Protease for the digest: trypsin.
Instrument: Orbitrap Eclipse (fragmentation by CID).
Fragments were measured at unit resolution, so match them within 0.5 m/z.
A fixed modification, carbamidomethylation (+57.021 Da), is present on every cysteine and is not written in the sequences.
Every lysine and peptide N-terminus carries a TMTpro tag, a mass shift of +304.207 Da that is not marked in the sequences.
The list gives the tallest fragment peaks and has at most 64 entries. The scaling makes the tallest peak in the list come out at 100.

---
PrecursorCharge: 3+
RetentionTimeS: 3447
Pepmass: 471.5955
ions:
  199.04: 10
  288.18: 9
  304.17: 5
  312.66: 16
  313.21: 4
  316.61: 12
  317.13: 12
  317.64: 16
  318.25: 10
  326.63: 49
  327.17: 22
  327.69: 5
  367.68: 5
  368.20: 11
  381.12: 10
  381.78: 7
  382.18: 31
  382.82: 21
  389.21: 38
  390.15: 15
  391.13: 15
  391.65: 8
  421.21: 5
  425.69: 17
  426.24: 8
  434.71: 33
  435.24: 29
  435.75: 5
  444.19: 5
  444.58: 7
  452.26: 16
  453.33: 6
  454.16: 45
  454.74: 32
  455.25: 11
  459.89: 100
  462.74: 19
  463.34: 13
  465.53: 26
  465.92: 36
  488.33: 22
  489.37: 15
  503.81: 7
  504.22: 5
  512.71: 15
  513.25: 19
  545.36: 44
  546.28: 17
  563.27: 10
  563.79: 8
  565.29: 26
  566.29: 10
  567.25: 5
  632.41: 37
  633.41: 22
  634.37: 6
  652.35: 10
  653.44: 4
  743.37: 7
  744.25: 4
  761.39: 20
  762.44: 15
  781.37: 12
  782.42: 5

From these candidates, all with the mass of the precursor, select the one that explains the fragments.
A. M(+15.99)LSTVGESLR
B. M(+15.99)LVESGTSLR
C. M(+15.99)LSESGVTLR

Selected: C, M(+15.99)LSESGVTLR. Matches among the b and y ions: 7 for A, 3 for B and 12 for C.

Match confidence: high
Ions assigned:
y2	288.18
y3	389.21
y4	488.33
y5	545.36
y6	632.41
y6 2+	316.61
y7	761.39
y7 2+	381.12
b1	452.26
b2	565.29
b3	652.35
b4	781.37
b5 2+	434.71
b6 2+	463.34
b7 2+	513.25
b8 2+	563.27
y7-H2O	743.37
b5-H2O 2+	425.69
b6-H2O 2+	454.16
b7-H2O 2+	503.81
precursor-H2O 3+	465.92
b1 13C	453.33
y5 13C	546.28
b2 13C	566.29
b3 13C	653.44
y7-H2O 13C	744.25
b4 13C	782.42